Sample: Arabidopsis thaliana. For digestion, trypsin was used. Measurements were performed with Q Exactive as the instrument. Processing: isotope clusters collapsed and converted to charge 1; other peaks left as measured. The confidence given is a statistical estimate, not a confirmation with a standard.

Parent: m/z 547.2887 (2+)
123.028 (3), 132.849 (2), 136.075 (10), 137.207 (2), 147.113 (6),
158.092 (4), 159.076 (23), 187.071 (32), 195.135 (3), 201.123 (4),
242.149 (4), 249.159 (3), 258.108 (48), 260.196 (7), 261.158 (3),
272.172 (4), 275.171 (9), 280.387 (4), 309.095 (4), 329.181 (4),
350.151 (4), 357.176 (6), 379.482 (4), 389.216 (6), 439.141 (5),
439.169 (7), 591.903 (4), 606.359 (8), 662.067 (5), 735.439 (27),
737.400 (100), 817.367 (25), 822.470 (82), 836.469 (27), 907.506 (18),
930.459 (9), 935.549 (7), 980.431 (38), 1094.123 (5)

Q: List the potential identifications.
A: DAAVMAFLQK, 0.99

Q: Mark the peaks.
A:
737.400 y(6)
258.108 b(3)
187.071 b(2)
836.469 y(7)
159.076 a(2)
907.506 y(8)
275.171 y(2)
606.359 y(5)
389.216 internal FLQ
147.113 y(1)
357.176 b(4)
350.151 internal MAF
242.149 internal LQ
329.181 a(4)
261.158 internal FL

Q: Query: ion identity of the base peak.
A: The signal at m/z 737.400 corresponds to y(6), namely the last 6 residues (MAFLQK), charge 1+.

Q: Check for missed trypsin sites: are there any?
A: None.

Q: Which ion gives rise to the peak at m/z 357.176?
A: m/z 357.176 = b(4); the first 4 residues (DAAV), charge 1+.

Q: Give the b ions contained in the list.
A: b2, b3 and b4.